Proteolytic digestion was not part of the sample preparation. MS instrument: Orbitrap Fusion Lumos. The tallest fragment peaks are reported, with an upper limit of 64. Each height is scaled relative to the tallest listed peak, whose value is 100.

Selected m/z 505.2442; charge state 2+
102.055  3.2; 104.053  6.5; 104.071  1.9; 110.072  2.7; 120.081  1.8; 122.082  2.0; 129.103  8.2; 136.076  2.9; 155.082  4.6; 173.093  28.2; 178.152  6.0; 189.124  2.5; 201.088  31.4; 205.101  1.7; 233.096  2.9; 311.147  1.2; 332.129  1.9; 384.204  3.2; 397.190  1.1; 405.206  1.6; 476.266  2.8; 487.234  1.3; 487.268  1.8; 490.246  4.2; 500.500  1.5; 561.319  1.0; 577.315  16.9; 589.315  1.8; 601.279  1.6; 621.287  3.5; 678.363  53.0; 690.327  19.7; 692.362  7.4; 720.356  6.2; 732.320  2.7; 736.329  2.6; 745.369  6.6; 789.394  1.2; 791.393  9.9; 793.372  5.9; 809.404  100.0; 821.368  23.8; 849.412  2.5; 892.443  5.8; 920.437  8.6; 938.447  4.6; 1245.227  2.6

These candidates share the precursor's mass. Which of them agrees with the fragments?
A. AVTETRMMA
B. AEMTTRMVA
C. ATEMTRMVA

B
Tally of matched b and y ions: 3 for A, 12 for B and 8 for C.

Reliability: secure, 99%
Fragment assignments:
- imm E, 102.055
- imm M, 104.053
- a2, 173.093
- y2, 189.124
- b2, 201.088
- int. MT-CO, 205.101
- int. MT, 233.096
- b3, 332.129
- y7++, 405.206
- y4, 476.266
- int. MTTR, 490.246
- y5, 577.315
- y6, 678.363
- b6, 690.327
- y7-H2O, 791.393
- a7, 793.372
- y7, 809.404
- b7, 821.368
- a8, 892.443
- b8, 920.437
- y8, 938.447